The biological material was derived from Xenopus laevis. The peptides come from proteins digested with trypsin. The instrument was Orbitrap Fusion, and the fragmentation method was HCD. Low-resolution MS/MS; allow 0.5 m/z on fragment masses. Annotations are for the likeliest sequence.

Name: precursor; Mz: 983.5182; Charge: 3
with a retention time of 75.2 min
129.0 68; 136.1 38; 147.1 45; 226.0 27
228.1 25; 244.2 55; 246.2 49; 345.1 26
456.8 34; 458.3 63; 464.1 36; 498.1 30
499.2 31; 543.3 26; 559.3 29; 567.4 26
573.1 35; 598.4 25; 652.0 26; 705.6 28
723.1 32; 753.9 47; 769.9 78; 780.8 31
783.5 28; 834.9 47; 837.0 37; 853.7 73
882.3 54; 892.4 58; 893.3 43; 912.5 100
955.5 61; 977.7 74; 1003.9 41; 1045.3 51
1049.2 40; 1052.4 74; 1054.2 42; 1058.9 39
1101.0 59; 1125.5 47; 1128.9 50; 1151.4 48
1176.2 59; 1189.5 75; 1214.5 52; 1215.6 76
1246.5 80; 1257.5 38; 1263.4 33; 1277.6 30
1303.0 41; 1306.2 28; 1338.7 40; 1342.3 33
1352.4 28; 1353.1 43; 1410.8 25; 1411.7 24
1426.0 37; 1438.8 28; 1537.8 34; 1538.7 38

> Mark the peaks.
129.0 y1-H2O, 136.1 imm(Y), 147.1 y1, 228.1 y2-H2O, 244.2 a3, 246.2 y2, 345.1 y3, 458.3 y4, 499.2 b5, 598.4 b6, 705.6 b20^3+ or b13^2+, 769.9 y14^2+, 892.4 y8, 893.3 y8 iso1, 912.5 y25^3+, 977.7 precursor-H2O^3+, 1176.2 y21^2+, 1214.5 b11, 1246.5 b23^2+, 1303.0 b24^2+, 1352.4 b25^2+, 1410.8 b13, 1411.7 b13 iso1, 1538.7 y14

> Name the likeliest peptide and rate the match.
VDGNLVVRPYTPVSSDDNKGYVDLVVK [very high, 99%]